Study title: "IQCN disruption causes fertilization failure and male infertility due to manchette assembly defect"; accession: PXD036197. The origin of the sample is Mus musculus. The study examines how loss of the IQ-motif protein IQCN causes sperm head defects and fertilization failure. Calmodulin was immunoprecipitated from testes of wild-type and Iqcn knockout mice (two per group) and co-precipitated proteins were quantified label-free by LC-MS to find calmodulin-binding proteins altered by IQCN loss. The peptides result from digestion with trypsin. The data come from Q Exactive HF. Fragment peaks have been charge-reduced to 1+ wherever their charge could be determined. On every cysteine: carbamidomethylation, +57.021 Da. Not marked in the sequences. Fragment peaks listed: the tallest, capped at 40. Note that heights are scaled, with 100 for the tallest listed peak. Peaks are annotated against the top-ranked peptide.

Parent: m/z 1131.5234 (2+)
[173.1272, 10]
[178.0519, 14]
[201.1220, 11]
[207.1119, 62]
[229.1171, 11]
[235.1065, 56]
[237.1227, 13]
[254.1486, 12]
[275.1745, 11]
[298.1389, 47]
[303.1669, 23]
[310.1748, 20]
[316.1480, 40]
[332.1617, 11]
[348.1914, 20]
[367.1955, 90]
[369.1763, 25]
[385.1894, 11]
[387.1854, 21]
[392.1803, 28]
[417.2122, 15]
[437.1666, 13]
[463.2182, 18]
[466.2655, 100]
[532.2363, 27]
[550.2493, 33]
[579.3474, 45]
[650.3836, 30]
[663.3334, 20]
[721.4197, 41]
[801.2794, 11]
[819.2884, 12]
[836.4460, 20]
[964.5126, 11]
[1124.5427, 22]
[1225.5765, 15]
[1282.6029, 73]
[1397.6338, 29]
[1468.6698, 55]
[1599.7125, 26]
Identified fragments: 173.1272 internal-SL-CO | 201.1220 internal-SL | 207.1119 a2 | 229.1171 internal-ID | 235.1065 b2 | 298.1389 internal-IDS-H2O | 310.1748 y2 | 316.1480 internal-IDS | 332.1617 internal-SLM | 348.1914 b3 | 367.1955 y3 | 392.1803 internal-YID | 463.2182 b4 | 466.2655 y4 | 532.2363 b5-H2O | 550.2493 b5 | 579.3474 y5 | 650.3836 y6 | 663.3334 b6 | 721.4197 y7 | 836.4460 y8 | 964.5126 y9 | 1124.5427 y10 | 1225.5765 y11 | 1282.6029 y12 | 1397.6338 y13 | 1468.6698 y14 | 1599.7125 y15
Proposed sequence: AYIDSLMADGTCQDAAIVGYK
Conf.: 99%
Mods: only the fixed ones
Formula: C97H152N24O34S2
Theoretical neutral mass: 2261.0344 Da
Error: -1.0 ppm
Share of listed intensity explained: 84%
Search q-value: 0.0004
From protein: Profilin-1 (Pfn1, P62962)
Position in protein: 6-26
Cleavage: one end was not made by the enzyme
Order not fixed by the main ion series: A1-Y2, Y20-K21